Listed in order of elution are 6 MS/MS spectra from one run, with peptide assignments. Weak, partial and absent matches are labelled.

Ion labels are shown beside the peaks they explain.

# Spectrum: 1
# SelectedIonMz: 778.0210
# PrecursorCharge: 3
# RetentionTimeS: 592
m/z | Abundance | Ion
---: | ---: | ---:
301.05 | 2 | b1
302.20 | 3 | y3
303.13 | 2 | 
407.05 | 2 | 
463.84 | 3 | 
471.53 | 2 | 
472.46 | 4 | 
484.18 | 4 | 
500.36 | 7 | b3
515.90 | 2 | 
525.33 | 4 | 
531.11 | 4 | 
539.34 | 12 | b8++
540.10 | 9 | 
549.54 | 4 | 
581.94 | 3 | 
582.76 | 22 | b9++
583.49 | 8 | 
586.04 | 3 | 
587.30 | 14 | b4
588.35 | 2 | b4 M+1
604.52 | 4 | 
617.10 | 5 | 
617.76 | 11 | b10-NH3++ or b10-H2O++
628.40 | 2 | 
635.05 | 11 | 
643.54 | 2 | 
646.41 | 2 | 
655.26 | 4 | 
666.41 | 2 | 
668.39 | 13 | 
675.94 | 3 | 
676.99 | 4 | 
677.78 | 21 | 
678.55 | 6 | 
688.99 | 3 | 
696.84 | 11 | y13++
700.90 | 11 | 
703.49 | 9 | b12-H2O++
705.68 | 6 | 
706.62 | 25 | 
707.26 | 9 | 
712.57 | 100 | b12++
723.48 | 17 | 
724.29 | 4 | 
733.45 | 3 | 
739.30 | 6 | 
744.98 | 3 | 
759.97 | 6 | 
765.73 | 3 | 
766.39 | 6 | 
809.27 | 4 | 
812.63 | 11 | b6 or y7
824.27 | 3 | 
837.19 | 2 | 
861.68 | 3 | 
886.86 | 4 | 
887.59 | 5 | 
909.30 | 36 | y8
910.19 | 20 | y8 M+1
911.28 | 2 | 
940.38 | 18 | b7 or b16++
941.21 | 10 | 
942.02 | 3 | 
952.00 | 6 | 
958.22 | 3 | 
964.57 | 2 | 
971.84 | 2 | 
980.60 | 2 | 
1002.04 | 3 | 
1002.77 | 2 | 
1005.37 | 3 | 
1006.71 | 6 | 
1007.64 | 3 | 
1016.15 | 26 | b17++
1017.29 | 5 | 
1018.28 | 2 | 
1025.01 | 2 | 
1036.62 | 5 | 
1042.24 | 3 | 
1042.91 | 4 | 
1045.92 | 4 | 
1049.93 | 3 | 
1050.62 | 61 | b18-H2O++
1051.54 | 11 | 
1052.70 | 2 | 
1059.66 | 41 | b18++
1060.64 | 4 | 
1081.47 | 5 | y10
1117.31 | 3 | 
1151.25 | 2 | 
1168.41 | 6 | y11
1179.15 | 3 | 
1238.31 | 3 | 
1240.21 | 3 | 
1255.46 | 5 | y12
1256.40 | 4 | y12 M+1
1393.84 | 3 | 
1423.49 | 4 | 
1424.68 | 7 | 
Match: (+229.16)-AAQSPQQHSSGDPTEEESPV and a sodium ion in place of a proton (+21.982 Da), position not fixed by the fragments [strong]

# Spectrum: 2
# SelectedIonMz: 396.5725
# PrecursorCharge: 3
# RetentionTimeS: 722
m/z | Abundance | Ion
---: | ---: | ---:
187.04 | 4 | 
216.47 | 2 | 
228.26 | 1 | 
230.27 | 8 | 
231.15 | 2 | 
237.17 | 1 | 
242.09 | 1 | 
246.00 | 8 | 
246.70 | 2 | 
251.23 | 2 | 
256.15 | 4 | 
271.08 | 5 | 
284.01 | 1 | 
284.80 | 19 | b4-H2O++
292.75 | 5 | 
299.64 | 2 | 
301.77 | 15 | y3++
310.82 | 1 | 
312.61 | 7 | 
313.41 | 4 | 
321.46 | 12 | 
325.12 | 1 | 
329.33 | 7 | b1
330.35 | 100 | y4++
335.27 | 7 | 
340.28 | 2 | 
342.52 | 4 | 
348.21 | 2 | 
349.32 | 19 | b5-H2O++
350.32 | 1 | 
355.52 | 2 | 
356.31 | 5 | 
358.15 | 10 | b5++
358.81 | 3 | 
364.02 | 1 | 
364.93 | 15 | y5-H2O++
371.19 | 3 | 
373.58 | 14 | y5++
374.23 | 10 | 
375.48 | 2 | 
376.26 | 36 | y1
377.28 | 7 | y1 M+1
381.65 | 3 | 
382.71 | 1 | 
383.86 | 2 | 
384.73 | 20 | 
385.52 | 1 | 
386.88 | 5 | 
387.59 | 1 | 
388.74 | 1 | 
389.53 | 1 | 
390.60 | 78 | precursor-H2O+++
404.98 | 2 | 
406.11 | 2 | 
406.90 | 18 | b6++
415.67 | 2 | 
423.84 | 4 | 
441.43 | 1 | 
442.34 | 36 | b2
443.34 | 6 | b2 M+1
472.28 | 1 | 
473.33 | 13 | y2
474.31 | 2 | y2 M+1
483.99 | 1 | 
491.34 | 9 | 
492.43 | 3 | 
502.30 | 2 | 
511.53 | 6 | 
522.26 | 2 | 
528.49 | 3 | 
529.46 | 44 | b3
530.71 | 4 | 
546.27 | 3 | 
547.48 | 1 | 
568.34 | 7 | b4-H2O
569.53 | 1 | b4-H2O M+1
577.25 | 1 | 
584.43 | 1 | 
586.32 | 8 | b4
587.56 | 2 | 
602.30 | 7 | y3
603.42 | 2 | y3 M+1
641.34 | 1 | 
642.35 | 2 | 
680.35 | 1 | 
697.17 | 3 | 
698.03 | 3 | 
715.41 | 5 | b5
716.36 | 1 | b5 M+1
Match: (+229.16)-VLSGED(-18.01)K(+229.16) [weak] or (+229.16)-VLSGE(-18.01)DK(+229.16) [weak]
Too few site-determining ions to place the modification firmly.

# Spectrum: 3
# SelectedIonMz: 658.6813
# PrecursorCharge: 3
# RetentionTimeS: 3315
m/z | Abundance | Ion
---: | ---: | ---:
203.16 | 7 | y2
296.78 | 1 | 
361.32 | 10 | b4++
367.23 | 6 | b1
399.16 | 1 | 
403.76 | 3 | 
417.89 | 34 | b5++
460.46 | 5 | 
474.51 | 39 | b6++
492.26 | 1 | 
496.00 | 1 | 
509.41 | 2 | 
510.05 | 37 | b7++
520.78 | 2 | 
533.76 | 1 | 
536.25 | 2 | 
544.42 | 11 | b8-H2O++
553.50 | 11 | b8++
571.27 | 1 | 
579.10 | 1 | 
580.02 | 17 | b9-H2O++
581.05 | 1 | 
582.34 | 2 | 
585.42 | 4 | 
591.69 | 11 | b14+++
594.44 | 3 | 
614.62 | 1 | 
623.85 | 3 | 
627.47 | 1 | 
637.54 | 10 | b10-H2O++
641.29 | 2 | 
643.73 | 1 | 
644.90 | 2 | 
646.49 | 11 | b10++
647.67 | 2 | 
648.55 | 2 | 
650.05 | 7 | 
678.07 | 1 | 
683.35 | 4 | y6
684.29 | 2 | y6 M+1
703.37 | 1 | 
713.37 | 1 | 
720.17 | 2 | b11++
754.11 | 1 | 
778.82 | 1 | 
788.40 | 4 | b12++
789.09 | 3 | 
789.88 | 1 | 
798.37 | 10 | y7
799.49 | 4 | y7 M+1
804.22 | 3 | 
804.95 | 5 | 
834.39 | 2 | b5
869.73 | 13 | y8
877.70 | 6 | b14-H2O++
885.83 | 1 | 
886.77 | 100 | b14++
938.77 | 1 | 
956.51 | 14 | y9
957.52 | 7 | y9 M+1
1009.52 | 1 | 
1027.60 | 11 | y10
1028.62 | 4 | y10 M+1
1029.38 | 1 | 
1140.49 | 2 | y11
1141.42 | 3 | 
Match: (+229.16)-HPQELLASADFHPVPS [very strong]
Mods: a TMT 6/10/11-plex tag on the N-terminus; Elemental formula: C87[13C]4H137N22[15N]O26; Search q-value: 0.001; Stretches of unproven order: P2-E4, P13-V14, P15-S16

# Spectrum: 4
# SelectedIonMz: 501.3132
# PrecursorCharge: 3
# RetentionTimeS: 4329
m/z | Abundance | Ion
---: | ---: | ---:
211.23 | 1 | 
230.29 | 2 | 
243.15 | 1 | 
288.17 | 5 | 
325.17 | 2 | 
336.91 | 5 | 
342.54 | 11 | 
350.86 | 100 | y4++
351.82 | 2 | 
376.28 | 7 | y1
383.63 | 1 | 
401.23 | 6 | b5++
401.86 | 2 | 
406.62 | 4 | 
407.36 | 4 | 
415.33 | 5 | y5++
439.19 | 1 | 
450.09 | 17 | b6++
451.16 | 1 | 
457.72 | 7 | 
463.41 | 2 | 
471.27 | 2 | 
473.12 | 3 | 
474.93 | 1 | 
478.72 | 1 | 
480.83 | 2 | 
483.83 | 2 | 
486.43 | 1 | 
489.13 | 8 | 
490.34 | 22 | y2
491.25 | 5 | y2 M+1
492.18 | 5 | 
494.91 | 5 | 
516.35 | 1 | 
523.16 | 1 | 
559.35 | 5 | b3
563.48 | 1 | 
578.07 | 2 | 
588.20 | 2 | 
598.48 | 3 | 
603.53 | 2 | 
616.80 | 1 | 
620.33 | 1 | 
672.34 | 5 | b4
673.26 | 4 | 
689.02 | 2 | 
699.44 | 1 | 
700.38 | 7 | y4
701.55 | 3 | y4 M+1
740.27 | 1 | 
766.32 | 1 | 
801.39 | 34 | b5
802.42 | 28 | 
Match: (+229.16)-MVVLEPLNK(+229.16) with an M+1 precursor [very strong]
Mods: a TMT 6/10/11-plex tag on the N-terminus and a TMT 6/10/11-plex tag on K9; Elemental formula: C63[13C]8H123N13[15N]2O17S; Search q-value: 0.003; Stretches of unproven order: M1-V3

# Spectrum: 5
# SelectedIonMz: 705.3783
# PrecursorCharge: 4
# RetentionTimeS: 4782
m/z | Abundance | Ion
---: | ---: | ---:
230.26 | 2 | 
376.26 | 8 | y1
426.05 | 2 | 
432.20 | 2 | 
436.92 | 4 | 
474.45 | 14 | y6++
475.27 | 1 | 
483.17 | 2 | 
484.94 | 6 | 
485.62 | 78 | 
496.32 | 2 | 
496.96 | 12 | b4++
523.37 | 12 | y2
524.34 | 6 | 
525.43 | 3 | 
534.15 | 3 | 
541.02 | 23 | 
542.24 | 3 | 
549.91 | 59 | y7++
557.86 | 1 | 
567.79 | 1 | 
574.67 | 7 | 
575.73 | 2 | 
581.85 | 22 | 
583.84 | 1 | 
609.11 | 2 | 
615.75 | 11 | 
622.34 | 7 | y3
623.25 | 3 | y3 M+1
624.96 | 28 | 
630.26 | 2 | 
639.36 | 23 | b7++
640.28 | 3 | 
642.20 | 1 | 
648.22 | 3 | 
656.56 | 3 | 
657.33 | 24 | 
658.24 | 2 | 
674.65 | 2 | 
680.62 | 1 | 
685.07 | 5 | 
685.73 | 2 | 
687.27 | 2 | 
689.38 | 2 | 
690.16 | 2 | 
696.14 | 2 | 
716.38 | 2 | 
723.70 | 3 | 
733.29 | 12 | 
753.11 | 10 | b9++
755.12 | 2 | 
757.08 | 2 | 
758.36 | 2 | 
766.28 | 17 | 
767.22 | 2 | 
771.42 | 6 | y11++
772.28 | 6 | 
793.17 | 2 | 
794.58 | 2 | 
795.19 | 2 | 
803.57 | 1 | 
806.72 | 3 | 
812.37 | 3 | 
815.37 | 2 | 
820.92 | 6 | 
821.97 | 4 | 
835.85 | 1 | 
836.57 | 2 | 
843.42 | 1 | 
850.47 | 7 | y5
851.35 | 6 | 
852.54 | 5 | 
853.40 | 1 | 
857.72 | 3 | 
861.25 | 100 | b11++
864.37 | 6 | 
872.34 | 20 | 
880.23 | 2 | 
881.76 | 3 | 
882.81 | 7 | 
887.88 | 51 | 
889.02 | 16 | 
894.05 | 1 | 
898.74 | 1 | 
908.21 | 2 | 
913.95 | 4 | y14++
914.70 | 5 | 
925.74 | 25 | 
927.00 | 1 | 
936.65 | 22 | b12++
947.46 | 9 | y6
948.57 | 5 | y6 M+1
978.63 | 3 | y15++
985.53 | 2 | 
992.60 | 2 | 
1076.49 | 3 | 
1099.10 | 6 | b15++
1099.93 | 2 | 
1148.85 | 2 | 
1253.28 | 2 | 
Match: (+229.16)-EK(+229.16)FEGVELNTDEPPMVFK(+229.16) with a sodium ion in place of a proton (+21.982 Da); the site is not settled [strong]

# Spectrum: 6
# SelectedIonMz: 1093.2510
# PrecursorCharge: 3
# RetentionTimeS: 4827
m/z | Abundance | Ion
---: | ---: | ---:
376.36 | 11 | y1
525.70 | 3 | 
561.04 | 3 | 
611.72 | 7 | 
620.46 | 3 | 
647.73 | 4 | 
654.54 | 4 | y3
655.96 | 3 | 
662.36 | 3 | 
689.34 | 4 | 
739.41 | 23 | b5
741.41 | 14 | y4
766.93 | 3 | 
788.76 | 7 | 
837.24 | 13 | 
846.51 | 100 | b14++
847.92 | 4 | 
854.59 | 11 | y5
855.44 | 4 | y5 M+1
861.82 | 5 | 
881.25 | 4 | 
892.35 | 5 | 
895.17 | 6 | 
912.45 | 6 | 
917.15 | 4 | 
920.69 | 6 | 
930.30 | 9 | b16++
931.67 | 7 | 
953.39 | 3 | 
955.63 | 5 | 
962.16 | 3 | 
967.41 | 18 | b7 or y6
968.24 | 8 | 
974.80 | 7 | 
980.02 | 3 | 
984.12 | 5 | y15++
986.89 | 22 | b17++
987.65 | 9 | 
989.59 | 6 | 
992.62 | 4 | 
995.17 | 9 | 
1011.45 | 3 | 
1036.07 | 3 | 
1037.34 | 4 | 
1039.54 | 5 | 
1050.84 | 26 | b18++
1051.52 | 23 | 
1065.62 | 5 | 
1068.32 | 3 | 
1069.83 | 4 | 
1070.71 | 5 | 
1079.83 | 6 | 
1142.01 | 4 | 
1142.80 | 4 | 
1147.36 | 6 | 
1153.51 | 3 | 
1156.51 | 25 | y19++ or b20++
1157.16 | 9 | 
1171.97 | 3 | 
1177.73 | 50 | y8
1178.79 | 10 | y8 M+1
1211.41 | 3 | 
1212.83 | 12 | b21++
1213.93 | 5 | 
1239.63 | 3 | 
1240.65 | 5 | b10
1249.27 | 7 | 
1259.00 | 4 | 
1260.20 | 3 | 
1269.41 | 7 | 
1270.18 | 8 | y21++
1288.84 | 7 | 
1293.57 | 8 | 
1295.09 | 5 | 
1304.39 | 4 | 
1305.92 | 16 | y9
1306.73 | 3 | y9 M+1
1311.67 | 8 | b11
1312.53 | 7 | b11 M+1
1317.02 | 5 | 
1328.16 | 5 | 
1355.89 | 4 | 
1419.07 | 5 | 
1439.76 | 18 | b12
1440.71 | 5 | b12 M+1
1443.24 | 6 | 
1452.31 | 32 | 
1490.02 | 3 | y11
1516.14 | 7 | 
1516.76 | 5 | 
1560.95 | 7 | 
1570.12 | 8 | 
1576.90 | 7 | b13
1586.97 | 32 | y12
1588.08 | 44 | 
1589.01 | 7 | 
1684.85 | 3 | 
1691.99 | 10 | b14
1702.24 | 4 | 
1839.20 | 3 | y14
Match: (+229.16)-Q(-17.03)SPVDIDTATAQHDPALQPLLISYDK(+229.16) [moderate]

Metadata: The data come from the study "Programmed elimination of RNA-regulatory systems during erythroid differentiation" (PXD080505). The study covers Homo sapiens and Mus musculus. Recorded for this sample: material: sorted blood reticulocytes; method: TMT multiplexed, SPS-MS3 with FAIMS; fraction: BPRP fraction 04. Enzyme: trypsin. Fragmentation type: CID. Fragment masses are of low resolution, good to about 0.5 m/z.